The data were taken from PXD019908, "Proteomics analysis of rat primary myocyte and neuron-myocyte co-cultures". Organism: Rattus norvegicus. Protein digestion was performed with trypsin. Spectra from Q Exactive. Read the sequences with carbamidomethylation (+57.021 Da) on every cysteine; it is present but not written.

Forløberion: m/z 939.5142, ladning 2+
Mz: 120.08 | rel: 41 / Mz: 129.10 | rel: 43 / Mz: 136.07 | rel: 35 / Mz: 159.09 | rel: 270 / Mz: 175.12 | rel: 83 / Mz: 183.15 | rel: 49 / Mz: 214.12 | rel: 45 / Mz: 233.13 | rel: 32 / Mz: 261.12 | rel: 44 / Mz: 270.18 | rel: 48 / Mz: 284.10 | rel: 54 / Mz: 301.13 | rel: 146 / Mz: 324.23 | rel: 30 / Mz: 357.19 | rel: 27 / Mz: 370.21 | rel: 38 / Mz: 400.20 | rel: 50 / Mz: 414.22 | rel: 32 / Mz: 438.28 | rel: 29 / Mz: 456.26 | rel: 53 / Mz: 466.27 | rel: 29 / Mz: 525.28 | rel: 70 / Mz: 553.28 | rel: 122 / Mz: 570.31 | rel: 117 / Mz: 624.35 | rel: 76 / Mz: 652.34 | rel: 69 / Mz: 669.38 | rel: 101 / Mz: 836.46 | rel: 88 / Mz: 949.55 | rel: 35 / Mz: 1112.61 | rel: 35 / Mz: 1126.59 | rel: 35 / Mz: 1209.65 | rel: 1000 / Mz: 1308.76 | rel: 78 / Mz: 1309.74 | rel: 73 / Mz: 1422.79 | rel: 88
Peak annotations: 129.10 a_2, 136.07 immonium Y, 159.09 immonium W, 175.12 y_1, 214.12 internal NV, 233.13 internal PY-28, 261.12 internal PY, 270.18 b_3, 301.13 internal WN, 357.19 internal GLW, 400.20 internal WNV, 414.22 internal LWN, 456.26 b_4, 466.27 y_8-18^2+, 553.28 b_5-17, 570.31 b_5, 652.34 b_6-17, 669.38 b_6, 836.46 y_7, 949.55 y_8, 1112.61 y_9, 1209.65 y_10, 1308.76 y_11, 1422.79 y_12
First choice: VGLWNVPYISQAYVIR (very high, 99%)
PTMs: none; Chemical formula: C90H136N22O22; Monoisotopic mass: 1877.0200 Da; Precursor error: -3.3 ppm; Explained intensity: 84%; Cleavages seen: 8 of 15; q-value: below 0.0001; Protein: Multifunctional procollagen lysine hydroxylase and glycosyltransferase LH3 (Plod3, Q5U367); Position in protein: 456-471; Species: Rattus norvegicus; Stretches of unproven order: V1-L3, S10-I15